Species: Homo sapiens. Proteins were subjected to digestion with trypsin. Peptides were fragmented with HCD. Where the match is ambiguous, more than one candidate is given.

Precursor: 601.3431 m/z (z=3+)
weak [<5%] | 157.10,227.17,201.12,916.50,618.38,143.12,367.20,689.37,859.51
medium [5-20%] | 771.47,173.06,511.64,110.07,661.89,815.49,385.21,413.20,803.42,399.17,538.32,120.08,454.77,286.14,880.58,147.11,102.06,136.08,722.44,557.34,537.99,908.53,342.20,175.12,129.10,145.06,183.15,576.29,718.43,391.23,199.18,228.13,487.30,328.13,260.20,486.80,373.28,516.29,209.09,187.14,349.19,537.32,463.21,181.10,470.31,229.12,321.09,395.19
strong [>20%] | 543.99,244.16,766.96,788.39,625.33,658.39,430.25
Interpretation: (carb)-EPPLSLTIHLTSPVVR
Est. probability: 0.99
Molecular formula: C81H136N22O24
Calculated mass: 1801.0098 Da
From protein: Interleukin enhancer-binding factor 3 (ILF3, Q12906)
Protein's organism: Homo sapiens
Residues whose order the peaks leave open: L6-I8, P13-V15
Annotation: y1 175.12, y4 470.31, y5 557.34, y6 658.39, y7 771.47, y8 908.53, y8^2+ 454.77, y11^2+ 618.38, y12^2+ 661.89, y13^2+ 718.43, y14^2+ 766.96, y14^3+ 511.64, y15^2+ 815.49, y15^3+ 543.99, b1 173.06, a1 145.06, internal TSP 286.14, internal TSPV 385.21, imm(E) 102.06, imm(H) 110.07